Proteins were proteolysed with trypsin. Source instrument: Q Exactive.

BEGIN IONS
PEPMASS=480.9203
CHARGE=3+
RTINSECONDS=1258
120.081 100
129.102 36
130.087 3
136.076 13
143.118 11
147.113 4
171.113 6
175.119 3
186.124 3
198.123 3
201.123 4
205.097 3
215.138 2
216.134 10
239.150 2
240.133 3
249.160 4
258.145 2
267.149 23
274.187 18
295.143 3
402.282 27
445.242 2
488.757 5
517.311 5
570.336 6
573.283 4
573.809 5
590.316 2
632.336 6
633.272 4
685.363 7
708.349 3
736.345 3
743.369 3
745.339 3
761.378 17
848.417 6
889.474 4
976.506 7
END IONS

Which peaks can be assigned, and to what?
mz,ion
147.113,y(1)
402.282,y(3)
517.311,y(4)
632.336,y(5)
761.378,y(6)
889.474,y(7)
445.242,y(7)^2
976.506,y(8)
488.757,y(8)^2
573.809,y(10)^2
295.143,b(2)
129.102,y(1)-H2O
130.087,y(1)-NH3
743.369,y(6)-H2O
267.149,a(2)
143.118,internal-GL-CO
171.113,internal-GL
198.123,internal-SK-H2O
201.123,internal-LS
205.097,internal-FG
216.134,internal-SK
240.133,internal-KE-H2O
258.145,internal-KE
120.081,F immonium

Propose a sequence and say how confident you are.
FFGLSKEDDVRK, probability 0.99